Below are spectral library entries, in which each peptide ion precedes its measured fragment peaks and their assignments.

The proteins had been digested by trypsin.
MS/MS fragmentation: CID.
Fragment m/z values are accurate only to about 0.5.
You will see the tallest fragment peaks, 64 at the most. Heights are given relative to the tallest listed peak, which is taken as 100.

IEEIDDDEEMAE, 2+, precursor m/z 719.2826
218.98  7.6 y2,
415.45  16.3,
472.70  8.0,
484.98  12.5 b4,
509.08  8.1,
512.27  9.9,
569.36  20.1,
599.57  23.5,
600.23  11.0 b5,
604.92  13.9,
606.17  10.3,
608.15  8.1 y5,
609.76  16.3,
610.39  10.1,
618.38  16.7,
619.05  14.4,
622.22  23.3,
623.12  9.4,
631.82  9.7,
641.13  12.3,
645.78  100.0,
646.70  19.5,
654.26  34.7,
658.14  9.1,
663.03  25.6,
663.72  17.4,
680.86  7.9,
687.14  8.7,
692.51  8.5,
693.29  8.5,
697.72  35.4,
698.76  15.7,
701.04  30.0,
701.77  10.8,
702.69  71.0,
703.76  14.3,
709.93  27.0 p-H2O++,
710.97  13.6,
711.70  15.0,
751.15  20.8,
752.20  7.9,
767.33  37.2,
768.16  15.6,
785.17  26.3,
823.68  20.7,
824.80  8.3,
830.13  22.9 b7,
831.09  11.8 b7 M+1,
837.85  8.4 y7,
900.13  17.1,
929.27  12.0,
953.07  18.0 y8,
958.92  7.7 b8,
1013.34  8.0,
1038.12  20.7,
1065.89  8.6 y9,
1088.11  17.1 b9,
1089.01  9.3 b9 M+1,
1219.11  27.6 b10,
1220.08  19.6 b10 M+1,
1220.94  8.0,
1290.14  36.3 b11,
1291.12  22.6 b11 M+1,
1292.13  7.9
Confidence: very strong, 99%

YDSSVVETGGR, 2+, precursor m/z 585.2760
279.06  8.7 b2,
368.99  8.9,
387.09  9.1,
390.05  11.4 y4,
422.22  9.0,
437.27  8.8,
438.47  13.5,
439.32  9.7,
442.09  11.3,
483.07  8.7,
483.96  11.1,
501.00  11.2,
502.87  11.6,
504.26  14.9,
505.09  12.8,
519.08  25.1 y5,
520.15  14.0,
520.97  10.0,
522.13  10.1,
527.26  10.8,
528.03  9.9,
531.10  13.8,
532.16  20.3,
533.03  21.5,
534.01  19.6,
535.11  8.9,
537.24  9.2,
540.28  13.2,
541.30  10.0,
545.82  8.3,
549.15  22.4,
550.15  13.9,
552.05  17.3 b5,
553.10  23.0,
554.13  19.6,
555.22  12.4,
556.19  11.0,
558.82  11.2,
562.06  11.4,
562.93  14.3,
563.81  19.4,
564.73  13.9,
565.68  9.1,
567.07  88.2,
568.05  69.9,
568.94  20.4,
570.23  13.0,
573.36  29.1,
574.49  20.6,
575.83  61.2 p-H2O++,
576.77  100.0,
577.58  48.8,
578.97  18.0,
618.05  58.0 y6,
619.07  23.3 y6 M+1,
621.89  15.5,
634.05  10.1,
668.09  27.4,
669.15  13.6,
717.09  9.2 y7,
746.96  9.4,
748.19  9.7,
784.21  8.5,
891.24  18.3 y9
Confidence: very strong, 99%